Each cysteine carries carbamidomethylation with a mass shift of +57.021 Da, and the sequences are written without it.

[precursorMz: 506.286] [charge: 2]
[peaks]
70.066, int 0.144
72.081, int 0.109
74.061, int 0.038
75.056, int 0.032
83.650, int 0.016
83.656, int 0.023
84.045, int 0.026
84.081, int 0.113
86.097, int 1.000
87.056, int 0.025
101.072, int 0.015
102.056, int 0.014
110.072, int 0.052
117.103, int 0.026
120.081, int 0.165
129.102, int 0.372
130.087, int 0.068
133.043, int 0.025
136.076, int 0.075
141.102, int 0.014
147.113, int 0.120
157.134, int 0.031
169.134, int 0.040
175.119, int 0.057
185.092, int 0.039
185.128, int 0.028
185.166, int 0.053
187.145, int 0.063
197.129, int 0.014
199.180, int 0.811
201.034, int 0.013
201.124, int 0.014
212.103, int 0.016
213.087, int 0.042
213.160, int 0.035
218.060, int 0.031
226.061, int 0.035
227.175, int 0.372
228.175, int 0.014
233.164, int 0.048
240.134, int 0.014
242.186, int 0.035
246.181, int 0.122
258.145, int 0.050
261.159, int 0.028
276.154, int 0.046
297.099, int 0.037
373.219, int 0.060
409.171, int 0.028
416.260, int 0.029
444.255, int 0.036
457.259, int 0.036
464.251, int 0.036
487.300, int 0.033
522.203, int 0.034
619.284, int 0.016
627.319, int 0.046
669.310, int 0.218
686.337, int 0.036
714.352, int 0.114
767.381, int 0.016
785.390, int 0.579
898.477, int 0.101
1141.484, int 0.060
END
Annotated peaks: {"y1": 147.113, "y2": 246.181, "y4": 464.251, "y5": 627.319, "y6": 714.352, "y7": 785.390, "y8": 898.477, "b2": 227.175, "y1-H2O": 129.102, "y1-NH3": 130.087, "y7-H2O": 767.381, "a2": 199.180, "int. LA-CO": 157.134, "int. LA": 185.128, "int. ASYS": 409.171, "V immonium": 72.081, "K-NH3 immonium": 84.081, "L/I immonium": 86.097, "Y immonium": 136.076}
Possible sequences: {"LLASYSMVK": 0.90}
Mods: none; Elemental formula: C46H78N10O13S; Neutral mass: 1010.557 Da; Stretches of unproven order: S6-M7

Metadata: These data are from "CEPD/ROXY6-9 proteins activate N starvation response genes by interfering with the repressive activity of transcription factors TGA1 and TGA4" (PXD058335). organism=Arabidopsis thaliana. Experimental condition: strain: Col-0; material: root; treatment: biotin 150 µM, 1 h; extract: streptavidin pull-down of biotinylated proteins. Digestion: trypsin. Run on Q Exactive HF. Multiply charged fragments may be listed at their singly charged m/z, since the data were charge-deconvoluted.